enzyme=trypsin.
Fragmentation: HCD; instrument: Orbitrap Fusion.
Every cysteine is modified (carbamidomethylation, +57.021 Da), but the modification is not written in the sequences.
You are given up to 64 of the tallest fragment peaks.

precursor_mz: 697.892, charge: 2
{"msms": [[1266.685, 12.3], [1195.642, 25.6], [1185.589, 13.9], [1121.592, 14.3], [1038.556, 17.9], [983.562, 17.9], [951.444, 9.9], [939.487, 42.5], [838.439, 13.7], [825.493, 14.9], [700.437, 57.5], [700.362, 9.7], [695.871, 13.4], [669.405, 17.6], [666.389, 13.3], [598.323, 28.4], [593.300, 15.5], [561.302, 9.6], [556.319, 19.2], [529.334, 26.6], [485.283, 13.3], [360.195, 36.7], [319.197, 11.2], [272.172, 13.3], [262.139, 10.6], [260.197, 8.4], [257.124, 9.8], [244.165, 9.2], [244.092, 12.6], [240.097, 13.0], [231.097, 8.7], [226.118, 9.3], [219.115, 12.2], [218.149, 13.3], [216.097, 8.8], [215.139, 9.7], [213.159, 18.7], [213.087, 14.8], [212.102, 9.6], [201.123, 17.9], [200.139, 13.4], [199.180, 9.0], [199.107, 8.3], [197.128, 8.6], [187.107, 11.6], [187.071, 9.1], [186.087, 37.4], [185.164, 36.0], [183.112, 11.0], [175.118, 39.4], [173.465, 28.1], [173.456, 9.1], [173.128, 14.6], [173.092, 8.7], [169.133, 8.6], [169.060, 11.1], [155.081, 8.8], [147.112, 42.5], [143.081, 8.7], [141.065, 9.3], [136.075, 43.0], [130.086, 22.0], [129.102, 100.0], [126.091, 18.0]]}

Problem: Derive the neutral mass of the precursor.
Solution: Neutral mass = 2 × (m/z − 1.00728) = 1393.769 Da.

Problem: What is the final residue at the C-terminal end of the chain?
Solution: Arginine, R.

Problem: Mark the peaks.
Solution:
  175.118 y1
  183.112 b2-NH3
  186.087 AGG internal
  200.139 b2
  212.102 GGP internal
  216.097 GTG internal
  485.283 y5
  556.319 y6
  561.302 b13++
  598.323 y13++
  669.405 y7
  825.493 y9
  983.562 y11
  1121.592 b13
  1195.642 y13
  1266.685 y14

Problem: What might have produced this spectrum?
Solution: KAPDGTGVIAGGPVR (very strong, 99%)

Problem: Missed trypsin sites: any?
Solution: 1, C-terminal to K1.

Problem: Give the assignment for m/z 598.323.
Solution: m/z 598.323 is assigned as y13++, that is, the last 13 residues (PDGTGVIAGGPVR), charge 2+.

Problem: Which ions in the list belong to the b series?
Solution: b2 and b13.